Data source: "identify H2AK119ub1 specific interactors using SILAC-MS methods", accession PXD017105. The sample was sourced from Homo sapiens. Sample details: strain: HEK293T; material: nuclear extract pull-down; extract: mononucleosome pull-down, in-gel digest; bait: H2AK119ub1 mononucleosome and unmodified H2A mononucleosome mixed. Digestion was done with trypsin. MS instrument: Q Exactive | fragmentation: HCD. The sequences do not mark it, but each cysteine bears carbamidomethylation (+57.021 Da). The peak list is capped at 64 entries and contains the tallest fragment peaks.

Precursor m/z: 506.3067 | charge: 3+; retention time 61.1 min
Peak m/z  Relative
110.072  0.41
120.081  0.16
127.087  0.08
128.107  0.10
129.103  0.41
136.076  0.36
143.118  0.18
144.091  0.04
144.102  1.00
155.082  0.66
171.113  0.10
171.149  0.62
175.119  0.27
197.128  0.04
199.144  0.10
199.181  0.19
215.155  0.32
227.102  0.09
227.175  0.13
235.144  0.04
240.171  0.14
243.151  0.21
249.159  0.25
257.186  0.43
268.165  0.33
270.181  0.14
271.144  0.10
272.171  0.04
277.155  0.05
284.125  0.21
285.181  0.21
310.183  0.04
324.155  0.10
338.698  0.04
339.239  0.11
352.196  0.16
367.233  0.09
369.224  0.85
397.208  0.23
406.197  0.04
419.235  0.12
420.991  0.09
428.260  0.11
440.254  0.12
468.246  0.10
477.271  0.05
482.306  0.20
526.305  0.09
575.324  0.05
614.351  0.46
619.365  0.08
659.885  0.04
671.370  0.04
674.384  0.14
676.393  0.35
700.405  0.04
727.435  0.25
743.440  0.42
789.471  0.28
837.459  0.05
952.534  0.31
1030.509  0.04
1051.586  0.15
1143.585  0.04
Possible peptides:
1) VVPGIVYLGHIPPR, 99%
Modified residues: none
Formula: C73H117N19O16
Calculated mass: 1515.8926 Da
Mass error: +3.8 ppm
Explained intensity: 38%
Bond coverage: 10 of 13
Observed mass: 1515.898 Da
Interpreted peaks:
- y1, 175.119
- y2, 272.171
- y3, 369.224
- y4, 482.306
- y5, 619.365
- y5++, 310.183
- y6, 676.393
- y6++, 338.698
- y7, 789.471
- y8, 952.534
- y9++, 526.305
- y12++, 659.885
- b2, 199.144
- y3-NH3, 352.196
- a2, 171.149
- internal PGI, 268.165
- internal GIV, 270.181
- internal VPGI, 367.233
- immonium H, 110.072
- immonium Y, 136.076